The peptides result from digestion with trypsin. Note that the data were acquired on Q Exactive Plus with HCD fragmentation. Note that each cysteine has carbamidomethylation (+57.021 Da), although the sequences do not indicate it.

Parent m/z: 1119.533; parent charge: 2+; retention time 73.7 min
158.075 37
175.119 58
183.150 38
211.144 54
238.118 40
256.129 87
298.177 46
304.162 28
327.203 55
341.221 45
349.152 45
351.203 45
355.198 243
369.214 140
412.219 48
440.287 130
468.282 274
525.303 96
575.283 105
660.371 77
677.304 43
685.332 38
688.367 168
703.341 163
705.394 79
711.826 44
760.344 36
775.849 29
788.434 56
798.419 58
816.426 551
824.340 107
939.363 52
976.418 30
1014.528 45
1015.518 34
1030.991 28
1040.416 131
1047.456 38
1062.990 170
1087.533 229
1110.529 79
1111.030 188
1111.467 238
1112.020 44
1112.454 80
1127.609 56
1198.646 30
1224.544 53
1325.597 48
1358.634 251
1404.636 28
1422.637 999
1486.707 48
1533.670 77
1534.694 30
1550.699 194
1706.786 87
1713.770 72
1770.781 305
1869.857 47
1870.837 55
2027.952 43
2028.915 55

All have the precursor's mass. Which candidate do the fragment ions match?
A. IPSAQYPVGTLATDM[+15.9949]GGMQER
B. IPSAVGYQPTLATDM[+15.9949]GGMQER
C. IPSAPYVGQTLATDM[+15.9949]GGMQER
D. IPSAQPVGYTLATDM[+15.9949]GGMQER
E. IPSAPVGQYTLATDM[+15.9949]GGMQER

Selected: B, IPSAVGYQPTLATDM[+15.9949]GGMQER. A count of matched b and y ions gives 18 for A, 26 for B, 18 for C, 18 for D and 18 for E.

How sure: 0.95
Labelled peaks: 1422.637 y13; 816.426 b8; 1770.781 y16; 468.282 b5; 1358.634 y13-CH4SO; 355.198 int. PSAV; 1087.533 parent-CH4SO^2; 1550.699 y14; 1111.030 parent-NH3^2; 1062.990 y20^2; 688.367 b7; 369.214 b4; 1040.416 y9; 440.287 a5; 824.340 y7; 575.283 int. PSAVGY; 525.303 b6; 1706.786 y16-CH4SO; 256.129 int. PSA; 1110.529 parent-H2O^2; 1533.670 y14-NH3; 660.371 a7; 1713.770 y15; 175.119 y1; 798.419 b8-H2O; 788.434 a8; 1127.609 b11; 211.144 b2; 1224.544 y11; 939.363 y8; 1486.707 y14-CH4SO; 412.219 int. PSAVG; 1325.597 y12; 1869.857 y17; 298.177 b3; 1014.528 b10; 349.152 int. GYQ; 351.203 b4-H2O; 341.221 a4; 711.826 y13^2; 677.304 y6; 238.118 int. PSA-H2O; 183.150 a2; 1047.456 y10-CH4SO; 760.344 y7-CH4SO; 1198.646 b12; 976.418 y9-CH4SO; 775.849 y14^2; 304.162 y2; 1404.636 y13-H2O; 1030.991 y20-CH4SO^2